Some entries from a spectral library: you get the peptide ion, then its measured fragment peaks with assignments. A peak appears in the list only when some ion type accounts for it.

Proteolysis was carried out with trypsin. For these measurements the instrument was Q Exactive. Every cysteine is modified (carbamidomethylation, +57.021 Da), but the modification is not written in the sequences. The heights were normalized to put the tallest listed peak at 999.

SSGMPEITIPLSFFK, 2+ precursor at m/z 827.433
104.0529	110	imm. M
120.0811	339	imm. F
129.1025	41	y1-H2O
130.0865	38	y1-NH3
147.1129	80	y1
157.0610	186	b2-H2O
173.1296	30	LS-CO internal
183.1492	49	IP-CO internal
199.1076	261	PE-CO internal
201.1237	20	LS internal
211.1451	90	IP internal
214.0826	648	b3-H2O
215.1389	38	IT internal
227.1028	539	PE internal
232.0928	653	b3
235.1076	30	SF internal
276.1726	25	y2-H2O
280.1652	31	PLS-H2O internal
294.1810	79	y2
298.1755	124	PLS internal
312.1926	29	TIP internal
340.1862	199	PEI internal
358.1444	34	MPE internal
417.2477	29	y7-H2O(2+)
441.2372	190	PEIT internal
528.2796	123	y4
738.4191	999	y6
740.4093	44	y13(2+)
851.4956	38	y7
952.5470	190	y8
1065.6388	71	y9
1194.6544	39	y10
1291.7153	262	y11
Probability correct: 99%